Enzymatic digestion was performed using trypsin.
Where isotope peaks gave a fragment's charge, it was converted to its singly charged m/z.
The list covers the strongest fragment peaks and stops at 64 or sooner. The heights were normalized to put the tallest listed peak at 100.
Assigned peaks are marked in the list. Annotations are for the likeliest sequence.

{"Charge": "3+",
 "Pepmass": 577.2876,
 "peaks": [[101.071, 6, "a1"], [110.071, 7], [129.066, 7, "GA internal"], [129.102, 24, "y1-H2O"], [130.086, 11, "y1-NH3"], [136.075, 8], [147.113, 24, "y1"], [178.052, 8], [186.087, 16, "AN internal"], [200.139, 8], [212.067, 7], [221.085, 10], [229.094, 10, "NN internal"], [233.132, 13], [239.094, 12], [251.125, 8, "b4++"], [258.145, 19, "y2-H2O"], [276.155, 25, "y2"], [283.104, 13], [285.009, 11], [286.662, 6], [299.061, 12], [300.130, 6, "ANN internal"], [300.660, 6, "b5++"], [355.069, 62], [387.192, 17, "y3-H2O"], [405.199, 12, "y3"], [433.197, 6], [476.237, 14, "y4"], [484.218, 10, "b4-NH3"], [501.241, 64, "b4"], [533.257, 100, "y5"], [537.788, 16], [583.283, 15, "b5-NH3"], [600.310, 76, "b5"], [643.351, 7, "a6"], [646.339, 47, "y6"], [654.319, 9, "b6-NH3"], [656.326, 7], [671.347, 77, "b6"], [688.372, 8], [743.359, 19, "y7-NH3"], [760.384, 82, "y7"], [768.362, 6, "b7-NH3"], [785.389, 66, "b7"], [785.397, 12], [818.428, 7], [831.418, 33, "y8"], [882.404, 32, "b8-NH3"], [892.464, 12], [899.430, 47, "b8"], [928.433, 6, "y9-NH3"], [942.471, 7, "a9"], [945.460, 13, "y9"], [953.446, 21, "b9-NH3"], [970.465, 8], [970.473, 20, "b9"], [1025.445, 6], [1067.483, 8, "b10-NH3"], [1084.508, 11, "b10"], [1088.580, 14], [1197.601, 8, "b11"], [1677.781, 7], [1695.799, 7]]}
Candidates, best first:
1. QRTDVANNANLGAEEK (confidence 99%)
Modifications: none | Monoisotopic mass: 1728.8391 Da | Precursor mass error: +1.1 ppm | Share of listed intensity explained: 77% | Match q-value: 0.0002 | Neutral mass: 1728.841 Da | Order not shown by the fragments: Q1-D4